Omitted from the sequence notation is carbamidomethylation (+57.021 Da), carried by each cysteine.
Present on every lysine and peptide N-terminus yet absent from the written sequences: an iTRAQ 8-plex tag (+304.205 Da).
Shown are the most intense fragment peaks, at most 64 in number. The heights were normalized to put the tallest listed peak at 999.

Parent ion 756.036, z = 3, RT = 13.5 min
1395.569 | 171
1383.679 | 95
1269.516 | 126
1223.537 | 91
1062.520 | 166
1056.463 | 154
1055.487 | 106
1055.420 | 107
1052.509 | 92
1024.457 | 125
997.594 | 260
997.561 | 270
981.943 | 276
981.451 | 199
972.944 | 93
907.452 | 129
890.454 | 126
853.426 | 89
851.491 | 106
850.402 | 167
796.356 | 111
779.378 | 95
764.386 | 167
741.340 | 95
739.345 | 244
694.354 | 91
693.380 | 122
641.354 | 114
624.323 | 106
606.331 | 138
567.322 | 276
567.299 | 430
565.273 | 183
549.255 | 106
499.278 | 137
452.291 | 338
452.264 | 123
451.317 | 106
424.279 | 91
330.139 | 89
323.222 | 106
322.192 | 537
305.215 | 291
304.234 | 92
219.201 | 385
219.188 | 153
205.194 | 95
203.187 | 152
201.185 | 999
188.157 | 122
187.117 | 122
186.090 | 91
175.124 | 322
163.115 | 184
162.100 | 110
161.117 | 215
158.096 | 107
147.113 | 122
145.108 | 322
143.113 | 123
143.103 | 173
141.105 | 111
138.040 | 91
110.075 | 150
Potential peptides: {"FDGDGSGDVDKNEFR": "secure"}
Modifications: only the fixed ones
Formula: C83[13C]14H148N26[15N]2O34
Explained intensity: 26%
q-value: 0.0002
Observed mass: 2265.086 Da
Stretches of unproven order: F1-D2, G7-D8, V9-D10, N12-E13, F14-R15
Ions assigned: 322.19 -> y2, 424.28 -> a1, 499.28 -> y5 2+, 565.27 -> y4, 567.30 -> b2, 606.33 -> y7 2+, 624.32 -> b3, 739.35 -> b4, 764.39 -> y11 2+, 796.36 -> b5, 850.40 -> y13 2+, 972.94 -> b13 2+, 997.56 -> y5, 1269.52 -> b10, 1383.68 -> y9

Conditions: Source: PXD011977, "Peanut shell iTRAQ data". Organism of origin: Arachis hypogaea. The peptides come from proteins digested with trypsin. The mass spectrometer used for acquisition was TripleTOF 5600.